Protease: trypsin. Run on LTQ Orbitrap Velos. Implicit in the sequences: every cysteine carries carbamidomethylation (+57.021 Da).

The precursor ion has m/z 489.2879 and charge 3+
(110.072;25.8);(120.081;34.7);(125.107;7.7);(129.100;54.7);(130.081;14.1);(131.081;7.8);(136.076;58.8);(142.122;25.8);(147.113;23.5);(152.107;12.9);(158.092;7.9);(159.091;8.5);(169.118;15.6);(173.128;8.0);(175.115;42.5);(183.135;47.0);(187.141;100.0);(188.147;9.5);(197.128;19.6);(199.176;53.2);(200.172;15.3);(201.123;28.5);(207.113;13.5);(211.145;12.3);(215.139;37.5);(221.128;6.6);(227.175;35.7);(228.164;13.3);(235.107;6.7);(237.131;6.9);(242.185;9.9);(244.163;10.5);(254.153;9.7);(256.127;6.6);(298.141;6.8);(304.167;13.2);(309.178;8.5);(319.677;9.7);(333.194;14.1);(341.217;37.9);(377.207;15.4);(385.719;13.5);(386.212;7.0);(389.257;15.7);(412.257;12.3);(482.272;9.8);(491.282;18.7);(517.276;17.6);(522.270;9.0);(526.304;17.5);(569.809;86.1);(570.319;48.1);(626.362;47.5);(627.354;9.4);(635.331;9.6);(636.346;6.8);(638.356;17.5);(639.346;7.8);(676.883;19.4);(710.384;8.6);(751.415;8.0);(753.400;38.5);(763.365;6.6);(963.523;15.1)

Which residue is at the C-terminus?
Arginine [R].

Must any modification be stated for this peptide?
Nope.

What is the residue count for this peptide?
The peptide has 14 residues.

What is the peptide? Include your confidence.
#1 LTISAPLPRPTSGR (very strong)

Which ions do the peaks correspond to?
y1 at 175.115, y5 at 517.276, y7^2+ at 385.719, y10^2+ at 526.304, y11^2+ at 569.809, y12^2+ at 626.362, y13^2+ at 676.883, b2 at 215.139, y1-17 at 158.092, y7-17 at 753.400, y7-17^2+ at 377.207, y9-17 at 963.523, y9-17^2+ at 482.272, b2-18 at 197.128, a2 at 187.141, int SAP at 256.127, a2 M+1 at 188.147

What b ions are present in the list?
b2.

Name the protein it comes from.
Dynamin-3 (Dnm3, Q8BZ98), residues 774 to 787.

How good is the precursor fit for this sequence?
By calculation the m/z is 489.2877, which means an error of +0.4 ppm.

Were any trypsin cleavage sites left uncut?
No, none.